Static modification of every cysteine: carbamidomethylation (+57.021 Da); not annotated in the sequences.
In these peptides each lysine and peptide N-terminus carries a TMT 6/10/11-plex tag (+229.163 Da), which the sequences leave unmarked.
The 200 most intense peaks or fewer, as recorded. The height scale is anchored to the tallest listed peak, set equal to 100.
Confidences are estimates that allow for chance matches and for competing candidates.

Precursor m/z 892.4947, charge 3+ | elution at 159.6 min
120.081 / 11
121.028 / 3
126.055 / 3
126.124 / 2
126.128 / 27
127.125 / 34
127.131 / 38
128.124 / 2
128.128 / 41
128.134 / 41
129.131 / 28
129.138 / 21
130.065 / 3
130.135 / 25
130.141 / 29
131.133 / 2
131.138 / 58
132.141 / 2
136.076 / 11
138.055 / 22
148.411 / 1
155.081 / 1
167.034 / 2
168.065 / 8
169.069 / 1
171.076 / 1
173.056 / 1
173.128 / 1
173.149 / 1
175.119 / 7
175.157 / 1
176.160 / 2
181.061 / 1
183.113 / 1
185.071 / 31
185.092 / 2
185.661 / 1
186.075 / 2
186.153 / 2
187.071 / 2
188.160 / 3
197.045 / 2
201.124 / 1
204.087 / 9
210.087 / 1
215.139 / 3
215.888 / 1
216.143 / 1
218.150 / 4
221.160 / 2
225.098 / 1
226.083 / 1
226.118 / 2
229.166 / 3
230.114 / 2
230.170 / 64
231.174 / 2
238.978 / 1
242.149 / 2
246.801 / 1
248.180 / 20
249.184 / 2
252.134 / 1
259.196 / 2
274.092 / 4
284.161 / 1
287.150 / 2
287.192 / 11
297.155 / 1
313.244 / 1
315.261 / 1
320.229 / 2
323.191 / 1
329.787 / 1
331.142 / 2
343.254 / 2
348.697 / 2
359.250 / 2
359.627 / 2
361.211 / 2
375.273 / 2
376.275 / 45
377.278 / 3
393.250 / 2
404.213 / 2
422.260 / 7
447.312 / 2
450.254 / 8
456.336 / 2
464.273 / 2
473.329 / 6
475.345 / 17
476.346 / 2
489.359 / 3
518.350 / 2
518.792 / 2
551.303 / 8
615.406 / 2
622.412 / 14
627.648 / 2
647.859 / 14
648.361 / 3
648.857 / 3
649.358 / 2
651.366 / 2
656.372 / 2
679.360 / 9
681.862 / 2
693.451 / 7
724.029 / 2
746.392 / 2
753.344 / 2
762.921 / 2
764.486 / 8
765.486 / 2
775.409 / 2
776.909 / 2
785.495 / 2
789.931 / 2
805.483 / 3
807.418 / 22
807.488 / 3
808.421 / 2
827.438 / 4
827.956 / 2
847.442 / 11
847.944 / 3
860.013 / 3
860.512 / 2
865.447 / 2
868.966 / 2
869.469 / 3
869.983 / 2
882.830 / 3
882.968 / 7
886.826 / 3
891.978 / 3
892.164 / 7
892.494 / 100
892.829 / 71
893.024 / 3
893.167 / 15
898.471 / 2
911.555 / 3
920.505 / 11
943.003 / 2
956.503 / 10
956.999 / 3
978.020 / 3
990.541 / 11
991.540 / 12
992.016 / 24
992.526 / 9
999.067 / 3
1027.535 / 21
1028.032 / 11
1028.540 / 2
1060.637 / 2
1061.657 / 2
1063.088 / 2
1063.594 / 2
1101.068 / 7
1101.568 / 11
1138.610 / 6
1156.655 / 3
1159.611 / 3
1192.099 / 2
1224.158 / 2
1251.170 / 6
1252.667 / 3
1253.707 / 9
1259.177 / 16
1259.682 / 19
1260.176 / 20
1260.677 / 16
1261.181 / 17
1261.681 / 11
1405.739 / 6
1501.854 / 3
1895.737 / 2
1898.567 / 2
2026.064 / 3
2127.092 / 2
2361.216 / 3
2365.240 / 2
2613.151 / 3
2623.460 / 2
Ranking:
- GYTQQLAFRQPSSAFAAFVK | 0.99
Modified residues: only the fixed ones; Monoisotopic mass: 2674.4637 Da; Precursor mass error: -0.5 ppm; Backbone bonds with an ion: 18 of 19; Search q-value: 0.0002; Protein's organism: Homo sapiens; Precursor neutral mass: 2674.462 Da
Ions assigned:
  120.081 immonium F
  126.124 tag reporter
  126.128 tag reporter
  127.125 tag reporter
  127.131 tag reporter
  128.124 tag reporter
  128.128 tag reporter
  128.134 tag reporter
  129.131 tag reporter
  129.138 tag reporter
  130.135 tag reporter
  130.141 tag reporter
  131.133 tag reporter
  131.138 tag reporter
  132.141 tag reporter 13C
  136.076 immonium Y
  185.092 internal PS
  226.118 internal QP
  230.114 internal TQ
  230.170 tag ion
  231.174 tag ion 13C
  242.149 internal QL
  259.196 a1
  287.192 b1
  359.250 y1-NH3
  376.275 y1
  377.278 y1 13C
  422.260 a2
  450.254 b2
  475.345 y2
  476.346 y2 13C
  551.303 b3
  622.412 y3
  647.859 b9++
  648.361 b9++ 13C
  648.857 b9++ 13C2
  649.358 b9++ 13C3
  651.366 a4
  679.360 b4
  693.451 y4
  764.486 y5
  765.486 y5 13C
  807.418 b5
  808.421 b5 13C
  847.442 b13++
  847.944 b13++ 13C
  869.983 y14-NH3++
  882.968 b14++
  886.826 p-NH3+++
  892.494 p+++
  892.829 p+++ 13C
  893.167 p+++ 13C2
  911.555 y6
  920.505 b6
  956.503 b15++
  956.999 b15++ 13C
  990.541 y16-NH3++
  991.540 b7
  992.016 b16++
  992.526 b16++ 13C
  999.067 y16++
  1027.535 b17++
  1028.032 b17++ 13C
  1028.540 b17++ 13C2
  1063.088 y17++
  1063.594 y17++ 13C
  1101.068 b18++
  1101.568 b18++ 13C
  1138.610 b8
  1156.655 y9
  1253.707 y10
  1405.739 b10-NH3

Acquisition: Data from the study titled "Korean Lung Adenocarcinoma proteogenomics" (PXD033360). The origin of the sample is Homo sapiens. Recorded for this sample: material: lung tissue; clinical group: never-smoker lung adenocarcinoma without EGFR or ALK alteration; extract: tryptic peptides, high-pH reversed-phase fraction, global proteome; fraction: 9. The digesting enzyme was trypsin. Mass spectrometer: Q Exactive. Fragmentation method: HCD.